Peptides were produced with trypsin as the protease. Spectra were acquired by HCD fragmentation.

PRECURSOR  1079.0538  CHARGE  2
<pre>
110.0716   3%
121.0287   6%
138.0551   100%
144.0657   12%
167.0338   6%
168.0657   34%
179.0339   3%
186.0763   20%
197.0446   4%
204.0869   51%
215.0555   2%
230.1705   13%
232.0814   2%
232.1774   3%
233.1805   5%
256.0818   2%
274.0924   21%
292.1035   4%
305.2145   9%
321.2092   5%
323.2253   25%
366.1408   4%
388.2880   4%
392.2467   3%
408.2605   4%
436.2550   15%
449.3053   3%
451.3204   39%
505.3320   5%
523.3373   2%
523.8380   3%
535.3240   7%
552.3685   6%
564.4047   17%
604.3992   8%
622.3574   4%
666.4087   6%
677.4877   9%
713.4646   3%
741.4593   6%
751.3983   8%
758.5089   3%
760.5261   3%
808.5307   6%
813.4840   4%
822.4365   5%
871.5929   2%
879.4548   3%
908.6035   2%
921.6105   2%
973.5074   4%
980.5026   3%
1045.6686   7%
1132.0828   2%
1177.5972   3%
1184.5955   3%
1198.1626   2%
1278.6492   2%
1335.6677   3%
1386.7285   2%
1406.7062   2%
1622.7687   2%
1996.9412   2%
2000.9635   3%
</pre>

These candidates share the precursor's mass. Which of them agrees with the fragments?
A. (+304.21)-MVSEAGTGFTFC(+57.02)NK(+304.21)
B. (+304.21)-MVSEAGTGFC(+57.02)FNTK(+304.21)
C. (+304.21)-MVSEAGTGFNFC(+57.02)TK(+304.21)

(+304.21)-MVSEAGTGFC(+57.02)FNTK(+304.21), listed as B. For the b and y ions, the match counts are 15 for A, 18 for B and 16 for C.

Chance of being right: 99%
Peak annotations: 305.2145 tag ion; 408.2605 a1; 436.2550 b1; 451.3204 y1; 535.3240 b2; 552.3685 y2; 622.3574 b3; 666.4087 y3; 751.3983 b4; 813.4840 y4; 822.4365 b5; 879.4548 b6; 973.5074 y5; 980.5026 b7; 1177.5972 y7; 1184.5955 b9; 1278.6492 y8; 1335.6677 y9; 1406.7062 y10; 1622.7687 y12